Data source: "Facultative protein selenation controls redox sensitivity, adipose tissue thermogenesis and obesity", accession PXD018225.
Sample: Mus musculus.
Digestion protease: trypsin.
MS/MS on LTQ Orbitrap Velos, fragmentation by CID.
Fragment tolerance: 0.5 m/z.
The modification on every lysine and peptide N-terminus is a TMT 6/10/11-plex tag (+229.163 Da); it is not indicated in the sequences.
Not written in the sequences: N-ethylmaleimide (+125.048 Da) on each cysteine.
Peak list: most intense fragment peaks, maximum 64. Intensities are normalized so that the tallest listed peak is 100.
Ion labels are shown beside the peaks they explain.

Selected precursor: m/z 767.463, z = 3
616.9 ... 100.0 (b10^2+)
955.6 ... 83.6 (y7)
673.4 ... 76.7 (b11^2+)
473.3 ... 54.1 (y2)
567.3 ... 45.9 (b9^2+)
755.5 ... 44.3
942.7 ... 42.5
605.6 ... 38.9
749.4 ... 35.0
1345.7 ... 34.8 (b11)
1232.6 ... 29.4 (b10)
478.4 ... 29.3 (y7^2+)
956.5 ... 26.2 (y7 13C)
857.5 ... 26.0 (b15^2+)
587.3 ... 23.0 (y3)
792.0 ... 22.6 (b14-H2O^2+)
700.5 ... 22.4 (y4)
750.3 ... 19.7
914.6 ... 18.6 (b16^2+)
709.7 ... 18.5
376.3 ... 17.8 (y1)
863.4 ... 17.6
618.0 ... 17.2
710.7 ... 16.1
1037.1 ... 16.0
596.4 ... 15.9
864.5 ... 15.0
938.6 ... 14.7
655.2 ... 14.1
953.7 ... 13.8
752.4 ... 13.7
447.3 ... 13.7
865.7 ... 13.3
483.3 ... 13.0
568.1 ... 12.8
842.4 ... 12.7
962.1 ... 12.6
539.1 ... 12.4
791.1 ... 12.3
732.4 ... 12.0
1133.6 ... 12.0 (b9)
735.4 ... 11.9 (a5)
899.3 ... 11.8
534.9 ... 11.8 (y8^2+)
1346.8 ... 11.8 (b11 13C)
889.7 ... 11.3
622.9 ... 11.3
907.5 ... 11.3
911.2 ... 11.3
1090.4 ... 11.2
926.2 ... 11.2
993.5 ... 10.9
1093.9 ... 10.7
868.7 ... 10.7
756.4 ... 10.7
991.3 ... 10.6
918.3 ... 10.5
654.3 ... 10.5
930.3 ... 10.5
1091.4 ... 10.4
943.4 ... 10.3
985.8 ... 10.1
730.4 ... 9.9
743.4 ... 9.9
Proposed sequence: GLISYLEAGVLPSALNPK
Confidence in the match: highly likely, 90%
Chemical formula: C101[13C]8H180N22[15N]2O29
Matched intensity: 49%
Bonds covered: 7 of 17
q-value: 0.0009
Measured neutral mass: 2299.367 Da
Residues the ladder does not order: G1-G9, P12-A14